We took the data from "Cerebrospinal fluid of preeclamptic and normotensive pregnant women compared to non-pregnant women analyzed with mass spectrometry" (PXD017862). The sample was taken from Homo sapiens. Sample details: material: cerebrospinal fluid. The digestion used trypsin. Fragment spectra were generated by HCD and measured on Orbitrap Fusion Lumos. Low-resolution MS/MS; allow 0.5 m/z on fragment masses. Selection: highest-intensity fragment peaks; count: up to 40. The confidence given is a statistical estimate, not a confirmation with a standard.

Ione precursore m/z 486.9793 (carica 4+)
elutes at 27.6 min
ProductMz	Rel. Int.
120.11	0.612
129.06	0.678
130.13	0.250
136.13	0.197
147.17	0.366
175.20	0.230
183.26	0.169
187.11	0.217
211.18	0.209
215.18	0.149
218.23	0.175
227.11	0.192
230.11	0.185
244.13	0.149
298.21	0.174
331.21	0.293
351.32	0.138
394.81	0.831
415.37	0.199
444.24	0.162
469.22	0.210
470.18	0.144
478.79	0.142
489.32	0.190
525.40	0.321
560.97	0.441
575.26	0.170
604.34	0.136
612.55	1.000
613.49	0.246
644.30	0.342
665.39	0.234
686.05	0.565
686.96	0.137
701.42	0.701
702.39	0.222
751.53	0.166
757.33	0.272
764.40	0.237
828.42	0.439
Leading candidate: ITDNMFCAGYKPDEGKR (99%)
Modified residues: none
Precursor error: +0.6 ppm
Matched intensity: 49%
Cleavages seen: 11 of 16
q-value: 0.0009
Taxon: Homo sapiens
Measured neutral mass: 1943.888 Da
Order not shown by the fragments: I1-T2, D3-N4, G9-Y10, E14-K16
Peak identities:
  120.11 imm. F
  136.13 imm. Y
  175.20 y1
  187.11 a2
  215.18 b2
  351.32 y6^2
  415.37 y7^2
  444.24 b4
  489.32 y4
  525.40 y9^2
  560.97 y10^2
  575.26 b5
  604.34 y5
  612.55 y11^2
  686.05 y12^2
  701.42 y6
  702.39 y6 iso1
  751.53 y13^2